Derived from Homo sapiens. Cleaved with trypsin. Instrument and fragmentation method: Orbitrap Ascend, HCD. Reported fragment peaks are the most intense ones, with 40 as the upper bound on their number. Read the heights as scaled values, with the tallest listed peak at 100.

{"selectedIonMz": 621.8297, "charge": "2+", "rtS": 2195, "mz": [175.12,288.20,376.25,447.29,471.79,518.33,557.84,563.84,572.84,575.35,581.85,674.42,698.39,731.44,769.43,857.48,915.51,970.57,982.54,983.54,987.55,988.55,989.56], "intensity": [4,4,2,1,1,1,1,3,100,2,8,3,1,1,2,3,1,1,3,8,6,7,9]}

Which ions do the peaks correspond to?
- y1, 175.12
- y2, 288.20
- b1, 376.25
- b2, 447.29
- b3, 518.33
- precursor-H3PO4 2+, 572.84
- b4, 575.35
- b5, 674.42
- y8-H3PO4, 698.39
- b6, 731.44
- y9-H3PO4, 769.43
- b8-H3PO4, 857.48
- b9-H3PO4, 970.57

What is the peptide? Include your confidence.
{"[+304.2071]-AAAGVGGS[+79.9663]LR": "99%"}

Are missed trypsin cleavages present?
There are none.